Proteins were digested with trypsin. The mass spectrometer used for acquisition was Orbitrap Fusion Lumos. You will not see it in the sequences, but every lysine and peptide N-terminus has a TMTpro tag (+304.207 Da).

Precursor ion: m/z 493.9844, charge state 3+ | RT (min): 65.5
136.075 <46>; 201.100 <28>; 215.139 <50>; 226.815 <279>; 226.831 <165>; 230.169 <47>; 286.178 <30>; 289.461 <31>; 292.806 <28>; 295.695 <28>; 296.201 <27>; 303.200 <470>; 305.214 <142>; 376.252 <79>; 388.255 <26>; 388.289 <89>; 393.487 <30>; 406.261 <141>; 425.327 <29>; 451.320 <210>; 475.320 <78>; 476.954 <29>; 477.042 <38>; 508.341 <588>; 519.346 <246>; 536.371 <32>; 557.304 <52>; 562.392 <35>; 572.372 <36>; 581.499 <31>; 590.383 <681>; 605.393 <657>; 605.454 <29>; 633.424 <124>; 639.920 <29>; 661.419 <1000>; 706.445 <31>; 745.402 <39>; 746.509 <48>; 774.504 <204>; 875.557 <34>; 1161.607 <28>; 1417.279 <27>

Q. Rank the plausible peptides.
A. TLAALTPGK
Reliability: 0.99

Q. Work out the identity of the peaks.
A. 661.419 b4, 590.383 b3, 605.393 y3, 508.341 y2, 303.200 y3++, 519.346 b2, 451.320 y1, 774.504 b5, 305.214 tag ion, 406.261 b1, 633.424 a4, 215.139 int. LT, 746.509 a5, 572.372 b3-H2O, 562.392 a3, 875.557 b6, 706.445 y4, 286.178 int. ALT